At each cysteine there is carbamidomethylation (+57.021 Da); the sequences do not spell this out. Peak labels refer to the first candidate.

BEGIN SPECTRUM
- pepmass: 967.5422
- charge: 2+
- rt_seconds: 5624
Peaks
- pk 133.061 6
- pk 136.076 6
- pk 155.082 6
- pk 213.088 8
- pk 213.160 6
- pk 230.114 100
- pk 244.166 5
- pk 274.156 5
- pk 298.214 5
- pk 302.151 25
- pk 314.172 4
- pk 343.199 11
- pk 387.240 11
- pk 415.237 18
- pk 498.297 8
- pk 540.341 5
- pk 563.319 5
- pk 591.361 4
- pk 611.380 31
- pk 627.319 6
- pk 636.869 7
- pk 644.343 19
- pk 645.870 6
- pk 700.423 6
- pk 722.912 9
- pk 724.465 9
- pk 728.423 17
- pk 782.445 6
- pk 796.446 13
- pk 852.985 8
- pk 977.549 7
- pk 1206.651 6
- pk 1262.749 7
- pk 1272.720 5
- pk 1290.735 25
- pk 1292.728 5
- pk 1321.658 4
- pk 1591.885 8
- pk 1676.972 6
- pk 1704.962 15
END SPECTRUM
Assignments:
| m/z | ion |
|---|---|
| 230.114 | y(2) |
| 1290.735 | b(12) |
| 302.151 | PGF internal |
| 644.343 | y(6) |
| 415.237 | IPGF internal |
| 728.423 | b(6) |
| 1704.962 | b(16) |
| 796.446 | b(15)²⁺ |
| 343.199 | y(3) |
| 722.912 | b(14)²⁺ |
| 213.088 | y(2)-NH3 |
| 852.985 | b(16)²⁺ |
| 1591.885 | b(15) |
| 636.869 | b(12)-H2O²⁺ |
| 1206.651 | y(12) |
| 133.061 | y(1) |
| 645.870 | b(12)²⁺ |
| 155.082 | PG internal |
| 213.160 | b(2) |
| 1676.972 | a(16) |
| 700.423 | a(6) |
| 627.319 | y(6)-NH3 |
| 563.319 | PPGPTI internal |
| 1272.720 | b(12)-H2O |
| 591.361 | b(5) |
Peptide call: VILHQHPPGPTIPGFLPN - probable
PTMs: none
Formula: C92H140N24O22
Monoisotopic mass: 1933.0574 Da
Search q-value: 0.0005
Protein's organism: Nematostella vectensis
Residues the ladder does not order: V1-I2, L3-Q5, P7-I12, P13-G14

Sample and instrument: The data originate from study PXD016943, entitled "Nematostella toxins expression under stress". The origin of the sample is Nematostella vectensis. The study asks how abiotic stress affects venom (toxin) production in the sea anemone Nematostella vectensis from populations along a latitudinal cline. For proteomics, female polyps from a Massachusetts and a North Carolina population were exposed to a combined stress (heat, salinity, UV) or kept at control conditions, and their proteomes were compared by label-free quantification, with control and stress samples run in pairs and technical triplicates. Three female polyps per tube frozen in liquid nitrogen, lysed in 8 M urea/400 mM ammonium bicarbonate, centrifuged, BCA assay; 10 µg protein analysed by LC-MS/MS on Q Exactive Plus, label-free quantification, technical triplicates. The sample: material: whole polyps (3 females pooled); strain: North Carolina population; treatment: control (20 °C, normal conditions). The peptides come from proteins digested with trypsin. Ions fragmented via HCD.